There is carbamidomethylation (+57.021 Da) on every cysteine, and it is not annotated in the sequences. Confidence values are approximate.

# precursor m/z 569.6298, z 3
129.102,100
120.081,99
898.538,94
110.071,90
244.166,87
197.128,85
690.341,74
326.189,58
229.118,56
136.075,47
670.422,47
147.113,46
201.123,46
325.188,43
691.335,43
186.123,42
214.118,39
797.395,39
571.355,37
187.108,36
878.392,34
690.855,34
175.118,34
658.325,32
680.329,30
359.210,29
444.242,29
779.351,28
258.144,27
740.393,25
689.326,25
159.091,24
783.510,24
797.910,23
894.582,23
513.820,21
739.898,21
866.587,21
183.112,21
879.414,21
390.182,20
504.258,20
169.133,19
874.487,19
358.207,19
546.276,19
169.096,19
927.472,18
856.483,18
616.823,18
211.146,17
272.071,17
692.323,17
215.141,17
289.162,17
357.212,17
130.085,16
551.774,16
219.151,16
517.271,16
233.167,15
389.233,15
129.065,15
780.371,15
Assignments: 147.113: y1 | 874.487: y7 | 616.823: y10++ | 739.898: y12++ | 229.118: b2 | 129.102: y1-H2O | 130.085: y1-NH3 | 258.144: y2-H2O | 856.483: y7-H2O | 201.123: a2 | 120.081: imm F | 740.393: y12++ isotope
Best hit: LDVFDDKEKDLLEK
Assignment confidence: 0.90
Modifications: none | Intensity explained: 23% | Cleavages seen: 4 of 13 | Order not shown by the fragments: L1-D2, V3-F4, D5-K7, E8-E13

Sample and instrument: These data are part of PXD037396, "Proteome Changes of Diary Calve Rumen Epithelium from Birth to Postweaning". Derived from Bos taurus. Sample details: strain: Holstein; material: rumen epithelium. Proteolytic enzyme: trypsin. For these measurements the instrument was Q Exactive HF and fragmentation was done by HCD.